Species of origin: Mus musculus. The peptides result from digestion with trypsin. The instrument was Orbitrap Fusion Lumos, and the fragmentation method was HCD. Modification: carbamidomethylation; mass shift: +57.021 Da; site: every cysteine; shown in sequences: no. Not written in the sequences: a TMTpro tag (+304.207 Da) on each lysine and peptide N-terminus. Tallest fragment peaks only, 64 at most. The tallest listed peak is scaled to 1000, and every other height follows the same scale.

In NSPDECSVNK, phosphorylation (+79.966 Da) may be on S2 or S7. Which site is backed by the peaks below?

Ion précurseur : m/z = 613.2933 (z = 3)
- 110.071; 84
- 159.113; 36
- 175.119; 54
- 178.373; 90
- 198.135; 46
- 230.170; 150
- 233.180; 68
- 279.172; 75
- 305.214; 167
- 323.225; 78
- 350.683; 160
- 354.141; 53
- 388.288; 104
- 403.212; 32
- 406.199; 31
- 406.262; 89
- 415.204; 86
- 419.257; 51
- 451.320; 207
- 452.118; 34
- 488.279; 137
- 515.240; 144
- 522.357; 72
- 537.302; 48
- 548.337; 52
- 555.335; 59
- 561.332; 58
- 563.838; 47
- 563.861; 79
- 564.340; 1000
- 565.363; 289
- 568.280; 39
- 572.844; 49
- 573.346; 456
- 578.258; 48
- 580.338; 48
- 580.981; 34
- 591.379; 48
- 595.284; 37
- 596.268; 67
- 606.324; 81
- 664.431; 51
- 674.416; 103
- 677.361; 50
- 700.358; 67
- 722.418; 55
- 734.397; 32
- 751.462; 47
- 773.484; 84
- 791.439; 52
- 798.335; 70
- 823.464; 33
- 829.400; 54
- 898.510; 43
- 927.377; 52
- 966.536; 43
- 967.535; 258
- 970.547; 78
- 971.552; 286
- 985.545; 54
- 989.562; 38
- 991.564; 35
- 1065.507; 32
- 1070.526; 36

There is a fit between y4 at 751.462, b4 at 798.335 and b5 at 927.377 and S2, and none between y4 at 751.462, b4 at 798.335 and b5 at 927.377 and S7. The site is S2, that is, NS[+79.9663]PDECSVNK.

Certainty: confident, 99%
Fragment assignments:
451.320  y1
565.363  y2
664.431  y3
751.462  y4
419.257  b1
798.335  b4
927.377  b5
548.337  y2-NH3
488.279  b2-H3PO4
700.358  b4-H3PO4
829.400  b5-H3PO4
305.214  whole tag